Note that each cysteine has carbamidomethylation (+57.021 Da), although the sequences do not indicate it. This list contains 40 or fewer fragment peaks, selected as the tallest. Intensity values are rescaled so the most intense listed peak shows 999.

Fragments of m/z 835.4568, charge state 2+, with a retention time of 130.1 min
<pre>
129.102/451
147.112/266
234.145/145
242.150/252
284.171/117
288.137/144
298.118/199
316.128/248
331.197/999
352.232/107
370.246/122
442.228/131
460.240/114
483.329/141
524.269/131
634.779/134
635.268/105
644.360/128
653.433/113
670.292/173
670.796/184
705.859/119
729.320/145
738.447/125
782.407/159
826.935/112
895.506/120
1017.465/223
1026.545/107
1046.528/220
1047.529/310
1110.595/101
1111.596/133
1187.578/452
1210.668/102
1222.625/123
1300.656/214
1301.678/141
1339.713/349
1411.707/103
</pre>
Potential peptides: {"KLQLGIEEDLAEPSK": 0.99}
Chemical formula: C73H124N18O26
Calculated monoisotopic mass: 1668.8934 Da
Cleavages seen: 8 of 14
Protein: Ubiquitin carboxyl-terminal hydrolase 48 (USP48, Q86UV5)
Order not shown by the fragments: K1-Q3, G5-I6, E7-D9, L10-A11
Ions assigned: 331.197 (y3+), 1187.578 (y11+), 129.102 (y1-H2O+), 1339.713 (b12+), 147.112 (y1+), 242.150 (int LQ), 1017.465 (y9+), 1300.656 (y12+), 234.145 (y2+), 483.329 (b4+), 442.228 (y4-H2O+), 644.360 (y6+), 370.246 (b3+), 705.859 (y13-H2O++), 460.240 (y4+), 653.433 (b6+), 826.935 (p-NH3++), 352.232 (b3-H2O+), 1026.545 (b9+), 1210.668 (b11+)

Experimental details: The sample was obtained from Homo sapiens. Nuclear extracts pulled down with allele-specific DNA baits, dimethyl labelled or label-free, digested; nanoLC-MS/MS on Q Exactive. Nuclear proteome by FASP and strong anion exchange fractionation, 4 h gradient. The sample: strain: LoVo. Enzyme used for proteolysis: trypsin. Fragmentation by HCD.